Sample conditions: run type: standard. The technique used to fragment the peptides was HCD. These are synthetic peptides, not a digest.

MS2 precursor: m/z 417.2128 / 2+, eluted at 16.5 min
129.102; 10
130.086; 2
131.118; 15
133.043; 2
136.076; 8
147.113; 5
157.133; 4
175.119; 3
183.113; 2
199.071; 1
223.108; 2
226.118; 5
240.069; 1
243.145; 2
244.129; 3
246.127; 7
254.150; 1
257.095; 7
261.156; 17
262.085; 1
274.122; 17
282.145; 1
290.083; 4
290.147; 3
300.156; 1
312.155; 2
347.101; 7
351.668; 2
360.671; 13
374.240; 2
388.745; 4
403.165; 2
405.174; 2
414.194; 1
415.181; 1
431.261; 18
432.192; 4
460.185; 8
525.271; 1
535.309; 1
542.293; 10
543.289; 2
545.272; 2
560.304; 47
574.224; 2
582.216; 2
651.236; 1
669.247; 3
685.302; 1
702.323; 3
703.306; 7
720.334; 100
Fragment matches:
147.11 → y1 +K
261.16 → y2 +N
374.24 → y3 +I
431.26 → y4 +G
560.30 → y5 +E
720.33 → y6 +C[+57.0215]
360.67 → y6^2
274.12 → b2 +IC[+57.0215]
403.17 → b3 +E
460.19 → b4 +G
129.10 → y1-18
130.09 → y1-17
243.15 → y2-18
244.13 → y2-17
542.29 → y5-18
702.32 → y6-18
703.31 → y6-17
351.67 → y6-18^2
246.13 → a2
432.19 → a4
262.09 → internal-C[+57.0215]E-28
282.15 → internal-EGI-18
290.08 → internal-C[+57.0215]E
300.16 → internal-EGI
347.10 → internal-C[+57.0215]EG
133.04 → immonium C(cam)
Interpretation: IC[+57.0215]EGINK, 0.99
Mass error: -0.3 ppm; Explained intensity: 79%; Bonds covered: 6 of 6; Neutral mass: 832.411 Da; Residues whose order the peaks leave open: none